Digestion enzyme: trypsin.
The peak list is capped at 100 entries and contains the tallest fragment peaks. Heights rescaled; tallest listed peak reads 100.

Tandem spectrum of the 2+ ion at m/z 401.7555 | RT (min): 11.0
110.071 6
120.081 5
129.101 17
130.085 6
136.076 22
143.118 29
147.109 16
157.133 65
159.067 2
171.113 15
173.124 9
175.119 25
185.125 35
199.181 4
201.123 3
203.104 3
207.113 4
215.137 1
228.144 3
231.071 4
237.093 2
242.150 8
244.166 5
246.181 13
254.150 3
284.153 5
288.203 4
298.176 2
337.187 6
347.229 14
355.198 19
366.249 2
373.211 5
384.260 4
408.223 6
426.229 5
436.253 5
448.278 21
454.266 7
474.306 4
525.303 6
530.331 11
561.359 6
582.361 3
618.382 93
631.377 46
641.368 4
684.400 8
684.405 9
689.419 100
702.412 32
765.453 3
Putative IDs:
- LAGITTVK - almost certain, 99%
Modifications: none
Chemical formula: C36H67N9O11
Theoretical neutral mass: 801.4960 Da
Intensity explained: 54%
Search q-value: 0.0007
Order not fixed by the main ion series: V7-K8
Ions assigned: 129.10 (y1-H2O), 130.09 (y1-NH3), 143.12 (GI-CO internal), 157.13 (a2), 171.11 (GI internal), 201.12 (TV internal), 203.10 (TT internal), 215.14 (IT internal), 242.15 (b3), 246.18 (y2), 347.23 (y3), 373.21 (GITT internal), 448.28 (y4), 561.36 (y5), 618.38 (y6), 689.42 (y7)